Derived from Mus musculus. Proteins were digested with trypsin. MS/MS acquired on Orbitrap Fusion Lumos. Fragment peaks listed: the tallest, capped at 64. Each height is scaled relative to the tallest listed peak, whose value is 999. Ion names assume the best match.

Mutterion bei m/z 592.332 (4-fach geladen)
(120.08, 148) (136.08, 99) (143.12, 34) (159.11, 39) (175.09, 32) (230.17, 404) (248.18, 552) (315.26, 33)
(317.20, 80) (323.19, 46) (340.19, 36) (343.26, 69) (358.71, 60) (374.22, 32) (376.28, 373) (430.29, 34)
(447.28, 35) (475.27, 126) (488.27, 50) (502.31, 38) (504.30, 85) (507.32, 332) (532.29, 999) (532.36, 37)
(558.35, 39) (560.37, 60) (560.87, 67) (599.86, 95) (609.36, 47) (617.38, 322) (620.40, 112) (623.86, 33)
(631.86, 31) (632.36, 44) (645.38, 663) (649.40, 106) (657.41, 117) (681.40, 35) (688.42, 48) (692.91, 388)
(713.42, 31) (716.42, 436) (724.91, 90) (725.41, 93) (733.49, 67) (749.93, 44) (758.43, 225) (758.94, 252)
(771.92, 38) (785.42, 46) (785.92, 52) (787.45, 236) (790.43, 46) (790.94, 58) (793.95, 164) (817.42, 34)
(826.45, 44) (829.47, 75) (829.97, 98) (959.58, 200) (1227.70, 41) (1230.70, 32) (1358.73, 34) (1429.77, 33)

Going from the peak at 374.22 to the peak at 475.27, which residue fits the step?
The separation is 101.05, consistent with threonine (T) at residue mass 101.05.

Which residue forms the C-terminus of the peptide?
Lysine, written K.

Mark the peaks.
whole tag	230.17
b1	317.20
int PEL	340.19
b2	374.22
y1	376.28
a3	447.28
b3	475.27
a4	504.30
y2	507.32
b4	532.29
y7++	558.35
y8-CH4SO++	599.86
a5	617.38
y3	620.40
y8++	631.86
y8++ isotope	632.36
b5	645.38
y9-CH4SO++	649.40
y9++	681.40
a6	688.42
y10-CH4SO++	692.91
b6	716.42
y10++	724.91
y10++ isotope	725.41
y4	733.49
y11-CH4SO++	758.43
y11-CH4SO++ isotope	758.94
b7	787.45
y11++	790.43
y11++ isotope	790.94
b14++	817.42
y6	959.58

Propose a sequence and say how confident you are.
[+229.1629]-SGTGIAAMSVM[+15.9949]RPELIMK[+229.1629]
Chance of being right: 98%

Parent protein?
V-type proton ATPase 16 kDa proteolipid subunit c (Atp6v0c, P63082), residues 37 to 54.

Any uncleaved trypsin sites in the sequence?
Zero missed sites.

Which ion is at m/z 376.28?
The ion observed at m/z 376.28 is y1. It represents the last residue (K), charge 1+.